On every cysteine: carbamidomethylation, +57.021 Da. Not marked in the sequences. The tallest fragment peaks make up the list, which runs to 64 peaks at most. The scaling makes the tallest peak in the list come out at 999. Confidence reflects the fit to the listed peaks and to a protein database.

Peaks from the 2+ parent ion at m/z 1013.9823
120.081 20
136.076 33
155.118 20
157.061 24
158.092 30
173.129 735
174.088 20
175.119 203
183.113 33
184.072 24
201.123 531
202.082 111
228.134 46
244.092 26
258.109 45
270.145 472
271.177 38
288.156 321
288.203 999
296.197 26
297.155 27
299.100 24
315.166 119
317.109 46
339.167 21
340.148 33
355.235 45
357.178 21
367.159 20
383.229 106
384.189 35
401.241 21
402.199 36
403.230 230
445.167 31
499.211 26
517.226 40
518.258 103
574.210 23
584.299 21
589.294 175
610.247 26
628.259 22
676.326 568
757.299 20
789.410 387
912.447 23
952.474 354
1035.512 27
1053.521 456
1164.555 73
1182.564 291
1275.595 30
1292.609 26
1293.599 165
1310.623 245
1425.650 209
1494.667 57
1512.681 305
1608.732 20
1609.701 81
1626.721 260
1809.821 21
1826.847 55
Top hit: SISLNSDQETYLSADDLR - high, 99%
Modified residues: none
Molecular formula: C84H135N23O35
Matched intensity: 94%
Measured neutral mass: 2025.950 Da
Peptide ends: one end was not made by the enzyme
Order not shown by the fragments: S1-I2
Interpreted peaks: 136.08: immonium Y, 158.09: y(1)-NH3, 173.13: a(2), 174.09: int(NS-CO), 175.12: y(1), 183.11: b(2)-H2O, 184.07: int(NS-H2O), 201.12: b(2), 202.08: int(NS), 228.13: int(LN), 244.09: int(DQ), 258.11: int(QE), 270.15: b(3)-H2O, 271.18: y(2)-NH3, 288.16: b(3), 288.20: y(2), 297.16: int(SLN-H2O), 299.10: int(NSD-H2O), 315.17: int(SLN), 317.11: int(NSD), 383.23: b(4)-H2O, 401.24: b(4), 402.20: int(SLNS), 403.23: y(3), 445.17: int(NSDQ), 518.26: y(4), 584.30: b(6)-H2O, 589.29: y(5), 676.33: y(6), 789.41: y(7), 952.47: y(8), 1035.51: y(9)-H2O, 1053.52: y(9), 1164.56: y(10)-H2O, 1182.56: y(10), 1292.61: y(11)-H2O, 1293.60: y(11)-NH3, 1310.62: y(11), 1425.65: y(12), 1494.67: y(13)-H2O, 1512.68: y(13), 1609.70: y(14)-NH3, 1626.72: y(14), 1809.82: y(16)-NH3, 1826.85: y(16)

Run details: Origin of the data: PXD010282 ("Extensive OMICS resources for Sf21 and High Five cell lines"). Species listed for the study: Spodoptera frugiperda and Trichoplusia ni. Experimental condition: strain: Sf21; material: cells; extract: tryptic peptides, high pH reversed-phase prefractionated; method: MaxQuant Andromeda peak list, HCD FTMS. The protease used was trypsin. Peaks come from MaxQuant's processed lists, in which most multiply charged fragments are given as 1+.